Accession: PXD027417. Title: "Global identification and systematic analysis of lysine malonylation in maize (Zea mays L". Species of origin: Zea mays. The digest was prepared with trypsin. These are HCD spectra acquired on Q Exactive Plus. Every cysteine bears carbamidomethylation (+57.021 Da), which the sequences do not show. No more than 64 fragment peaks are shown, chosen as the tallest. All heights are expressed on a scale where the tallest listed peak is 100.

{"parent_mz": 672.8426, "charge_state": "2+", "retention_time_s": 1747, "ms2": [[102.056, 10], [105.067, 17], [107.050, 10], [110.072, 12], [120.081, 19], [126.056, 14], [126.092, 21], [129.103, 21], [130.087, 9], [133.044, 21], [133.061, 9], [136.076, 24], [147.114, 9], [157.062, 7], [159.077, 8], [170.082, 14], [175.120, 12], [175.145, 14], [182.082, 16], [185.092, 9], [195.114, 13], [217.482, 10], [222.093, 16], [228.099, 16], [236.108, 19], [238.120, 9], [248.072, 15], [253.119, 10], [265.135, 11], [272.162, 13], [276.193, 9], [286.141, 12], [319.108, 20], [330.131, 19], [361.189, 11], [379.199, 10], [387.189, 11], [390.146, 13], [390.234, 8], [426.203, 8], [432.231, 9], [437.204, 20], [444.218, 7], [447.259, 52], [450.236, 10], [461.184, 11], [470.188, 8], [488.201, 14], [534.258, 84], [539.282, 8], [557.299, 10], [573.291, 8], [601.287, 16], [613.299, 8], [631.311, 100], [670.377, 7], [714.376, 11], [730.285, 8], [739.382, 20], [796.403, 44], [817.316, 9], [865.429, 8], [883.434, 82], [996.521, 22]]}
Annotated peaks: y1 at 182.082, y2 at 253.119, y4 at 437.204, y5 at 534.258, y6 at 631.311, b2 at 330.131, b4 at 488.201, b5 at 601.287, b6 at 714.376, y6-H2O at 613.299, b4-H2O at 470.188, a5 at 573.291, int. TGI at 272.162, int. PPPS at 379.199, int. PPPSA at 450.236, Imm-Y at 136.076
Peptide candidates:
* DK(+86.00)TGIIPPPSAY - 0.99
Modified residues: malonylation on K2
Chemical formula: C61H93N13O21
Precursor error: +7.2 ppm
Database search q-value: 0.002
Order taken from the database: D1-K2, T3-G4, P9-S10